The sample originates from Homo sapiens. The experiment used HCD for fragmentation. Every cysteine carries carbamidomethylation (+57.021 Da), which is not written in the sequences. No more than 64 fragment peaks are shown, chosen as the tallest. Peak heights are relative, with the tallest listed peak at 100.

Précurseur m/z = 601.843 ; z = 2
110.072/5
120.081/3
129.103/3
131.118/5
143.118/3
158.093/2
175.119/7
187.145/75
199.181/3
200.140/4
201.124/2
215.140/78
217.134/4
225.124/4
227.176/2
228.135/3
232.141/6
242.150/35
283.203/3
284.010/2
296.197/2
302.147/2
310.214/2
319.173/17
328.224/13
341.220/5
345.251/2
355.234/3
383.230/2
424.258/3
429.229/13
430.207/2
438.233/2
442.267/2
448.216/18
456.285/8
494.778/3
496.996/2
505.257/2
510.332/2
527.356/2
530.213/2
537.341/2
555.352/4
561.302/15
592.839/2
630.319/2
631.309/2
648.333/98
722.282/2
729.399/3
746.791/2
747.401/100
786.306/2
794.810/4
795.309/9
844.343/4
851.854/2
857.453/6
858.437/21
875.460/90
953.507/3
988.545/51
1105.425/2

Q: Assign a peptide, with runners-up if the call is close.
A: TLIQVSIESGR 0.99

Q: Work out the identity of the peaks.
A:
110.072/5 n/a
120.081/3 n/a
129.103/3 n/a
131.118/5 n/a
143.118/3 n/a
158.093/2 y1-NH3
175.119/7 y1
187.145/75 a2
199.181/3 int(LI-CO)
200.140/4 int(QV-CO)
201.124/2 int(SI)
215.140/78 b2
217.134/4 n/a
225.124/4 n/a
227.176/2 int(LI)
228.135/3 int(QV)
232.141/6 y2
242.150/35 int(IQ)
283.203/3 n/a
284.010/2 n/a
296.197/2 n/a
302.147/2 y3-NH3
310.214/2 b3-H2O
319.173/17 y3
328.224/13 b3
341.220/5 int(IQV)
345.251/2 n/a
355.234/3 int(LIQ)
383.230/2 n/a
424.258/3 n/a
429.229/13 y8-H2O^2
430.207/2 y4-H2O
438.233/2 y8^2
442.267/2 n/a
448.216/18 y4
456.285/8 b4
494.778/3 y9^2
496.996/2 n/a
505.257/2 n/a
510.332/2 n/a
527.356/2 a5
530.213/2 n/a
537.341/2 b5-H2O
555.352/4 b5
561.302/15 y5
592.839/2 p-H2O^2
630.319/2 y6-H2O
631.309/2 y6-NH3
648.333/98 y6
722.282/2 n/a
729.399/3 n/a
746.791/2 n/a
747.401/100 y7
786.306/2 n/a
794.810/4 n/a
795.309/9 n/a
844.343/4 n/a
851.854/2 n/a
857.453/6 y8-H2O
858.437/21 y8-NH3
875.460/90 y8
953.507/3 n/a
988.545/51 y9
1105.425/2 n/a

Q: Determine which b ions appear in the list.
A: b2, b3, b4 and b5.

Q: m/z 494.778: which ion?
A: The signal at m/z 494.778 is annotated y9^2: the last 9 residues (IQVSIESGR), charge 2+.

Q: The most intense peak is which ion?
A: The ion y7 accounts for m/z 747.401: the last 7 residues (VSIESGR), charge 1+.

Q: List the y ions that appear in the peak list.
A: y1, y2, y3, y4, y5, y6, y7, y8 and y9.